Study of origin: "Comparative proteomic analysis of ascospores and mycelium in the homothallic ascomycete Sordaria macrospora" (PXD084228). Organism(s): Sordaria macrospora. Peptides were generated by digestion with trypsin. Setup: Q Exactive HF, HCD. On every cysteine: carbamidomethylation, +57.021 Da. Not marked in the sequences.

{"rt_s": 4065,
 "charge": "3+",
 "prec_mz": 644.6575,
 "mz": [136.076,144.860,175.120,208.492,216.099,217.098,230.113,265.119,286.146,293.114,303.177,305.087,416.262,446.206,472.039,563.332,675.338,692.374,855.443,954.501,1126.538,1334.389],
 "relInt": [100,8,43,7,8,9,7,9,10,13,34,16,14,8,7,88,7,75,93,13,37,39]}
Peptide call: FNTTQTIGDVYEFIQR
ID confidence: very high, 99%
Mods: none; Formula: C87H130N22O28; Protein's organism: Sordaria macrospora; Observed mass: 1930.951 Da; Residues the ladder does not order: F1-I7, G8-D9
Assigned peaks: 136.076 = immonium Y, 175.120 = y1, 216.099 = int. NT, 230.113 = int. TQ, 265.119 = int. YE-28, 286.146 = y2-17, 293.114 = int. YE, 303.177 = y2, 416.262 = y3, 446.206 = b4-18, 563.332 = y4, 675.338 = y5-17, 692.374 = y5, 855.443 = y6, 954.501 = y7, 1126.538 = y9